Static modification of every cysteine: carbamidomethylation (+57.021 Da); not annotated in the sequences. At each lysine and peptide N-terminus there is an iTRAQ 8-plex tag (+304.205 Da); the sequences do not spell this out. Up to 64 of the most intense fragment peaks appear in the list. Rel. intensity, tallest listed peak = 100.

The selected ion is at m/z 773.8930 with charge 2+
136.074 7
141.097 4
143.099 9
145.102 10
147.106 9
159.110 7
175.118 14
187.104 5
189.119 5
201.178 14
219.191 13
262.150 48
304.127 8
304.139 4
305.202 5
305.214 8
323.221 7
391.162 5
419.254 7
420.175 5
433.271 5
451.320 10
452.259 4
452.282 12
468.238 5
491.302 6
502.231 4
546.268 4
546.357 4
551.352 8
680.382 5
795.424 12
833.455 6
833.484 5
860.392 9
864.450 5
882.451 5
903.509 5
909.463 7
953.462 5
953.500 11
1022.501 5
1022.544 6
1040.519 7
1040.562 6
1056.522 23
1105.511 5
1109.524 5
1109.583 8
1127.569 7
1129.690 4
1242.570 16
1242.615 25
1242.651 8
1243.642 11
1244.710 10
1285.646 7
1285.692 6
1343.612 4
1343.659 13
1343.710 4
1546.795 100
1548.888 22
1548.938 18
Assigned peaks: {"136.074": "immonium Y", "175.118": "y1+", "262.150": "y2+", "305.214": "intact tag", "1056.522": "y9+", "1285.646": "b8+", "1546.795": "prec+"}
Best hit: WFYNVVGDSR
Probability: 90%
Monoisotopic mass: 1545.7883 Da; Error: -10.9 ppm

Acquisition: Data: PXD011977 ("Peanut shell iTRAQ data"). The sample was obtained from Arachis hypogaea. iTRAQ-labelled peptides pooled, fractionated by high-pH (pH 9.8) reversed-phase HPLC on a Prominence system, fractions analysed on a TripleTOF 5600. Conditions of this sample: run type: fraction series; material: shell; extract: high-pH reversed-phase peptide fraction; itraq channels: mixed treatment conditions. The peptides come from proteins digested with trypsin. These spectra were measured on TripleTOF 5600.